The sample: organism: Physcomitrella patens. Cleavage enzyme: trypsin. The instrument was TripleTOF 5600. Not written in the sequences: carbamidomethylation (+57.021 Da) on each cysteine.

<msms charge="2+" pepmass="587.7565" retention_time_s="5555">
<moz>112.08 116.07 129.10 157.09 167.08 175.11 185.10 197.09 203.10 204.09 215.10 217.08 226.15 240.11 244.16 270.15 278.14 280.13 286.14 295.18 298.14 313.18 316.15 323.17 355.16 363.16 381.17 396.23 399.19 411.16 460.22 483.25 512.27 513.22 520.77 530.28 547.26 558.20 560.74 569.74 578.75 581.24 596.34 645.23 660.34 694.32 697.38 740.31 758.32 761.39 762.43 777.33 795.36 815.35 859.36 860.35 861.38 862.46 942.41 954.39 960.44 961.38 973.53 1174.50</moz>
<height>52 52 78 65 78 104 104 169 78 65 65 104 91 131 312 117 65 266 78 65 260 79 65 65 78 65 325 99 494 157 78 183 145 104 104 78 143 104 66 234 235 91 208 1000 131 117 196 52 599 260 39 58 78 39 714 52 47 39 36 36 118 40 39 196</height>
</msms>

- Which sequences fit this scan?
  [+42.0106]-ATTTLSM[+15.9949]S[+79.9663]PK
Confidence: near certain

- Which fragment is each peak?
  244.16 = y2 +PK; 411.16 = y3 +S[+79.9663]; 558.20 = y4 +M[+15.9949]; 645.23 = y5 +S; 758.32 = y6 +L; 859.36 = y7 +T; 215.10 = b2 +[+42.0106]-AT; 316.15 = b3 +T; 530.28 = b5 +TL; 129.10 = y1-18; 460.22 = y4-98; 547.26 = y5-98; 660.34 = y6-98; 740.31 = y6-18; 761.39 = y7-98; 795.36 = y7-64; 942.41 = y8-18; 197.09 = b2-18; 298.14 = b3-18; 399.19 = b4-18; 512.27 = b5-18; 578.75 = p-18^2; 203.10 = TT internal

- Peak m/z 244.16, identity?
  m/z 244.16 is due to y2, that is, the last 2 residues (PK), charge 1+.